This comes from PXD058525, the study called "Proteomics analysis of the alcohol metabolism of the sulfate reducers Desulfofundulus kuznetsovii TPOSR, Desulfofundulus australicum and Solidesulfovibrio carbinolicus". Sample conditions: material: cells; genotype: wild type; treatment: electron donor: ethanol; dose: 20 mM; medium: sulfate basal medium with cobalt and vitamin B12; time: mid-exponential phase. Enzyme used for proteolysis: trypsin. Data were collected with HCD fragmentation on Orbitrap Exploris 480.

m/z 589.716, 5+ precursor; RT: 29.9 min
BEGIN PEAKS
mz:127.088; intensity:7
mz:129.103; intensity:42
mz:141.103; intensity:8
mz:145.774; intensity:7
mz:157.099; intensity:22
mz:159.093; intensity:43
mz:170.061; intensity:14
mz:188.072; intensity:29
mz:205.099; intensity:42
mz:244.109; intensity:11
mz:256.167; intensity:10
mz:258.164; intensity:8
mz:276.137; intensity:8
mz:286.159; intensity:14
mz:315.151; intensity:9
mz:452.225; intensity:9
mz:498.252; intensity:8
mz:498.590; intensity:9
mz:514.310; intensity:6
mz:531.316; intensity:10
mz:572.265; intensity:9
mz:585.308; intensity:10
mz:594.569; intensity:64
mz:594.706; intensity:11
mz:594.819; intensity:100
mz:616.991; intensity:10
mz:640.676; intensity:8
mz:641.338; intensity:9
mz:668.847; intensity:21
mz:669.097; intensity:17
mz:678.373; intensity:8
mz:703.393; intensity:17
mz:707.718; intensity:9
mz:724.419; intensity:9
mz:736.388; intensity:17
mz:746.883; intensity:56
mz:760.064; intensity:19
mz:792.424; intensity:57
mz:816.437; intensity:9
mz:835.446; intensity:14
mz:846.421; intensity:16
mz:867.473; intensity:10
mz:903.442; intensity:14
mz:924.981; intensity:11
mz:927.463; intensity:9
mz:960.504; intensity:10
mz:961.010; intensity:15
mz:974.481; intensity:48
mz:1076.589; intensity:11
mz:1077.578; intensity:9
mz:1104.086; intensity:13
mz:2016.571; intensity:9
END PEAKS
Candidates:
1. GVVWGAPASSLADLKPIDRDGDIIHGER	90%
Modifications: none
Molecular formula: C129H206N38O41
Calculated mass: 2943.5203 Da
Bonds covered: 12 of 27
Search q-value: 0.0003
Neutral mass: 2943.544 Da
Residues whose order the peaks leave open: G1-V2, W4-A6, L14-K15, P16-D22, H25-R28
Assigned peaks: y4+ (498.252), y6+ +II (724.419), y13++ (746.883), y15++ +LK (867.473), y16++ +D (924.981), y16+++ (616.991), y17++ +A (960.504), y17+++ (640.676), y18+++ +L (678.373), y20++ +SS (1104.086), y20+++ (736.388), y21+++ +A (760.064), y22+++ +P (792.424), b2+ +GV (157.099), b3+ +V (256.167), b24+++ (816.437), a2+ (129.103), immonium W (159.093), y17++ isotope (961.010)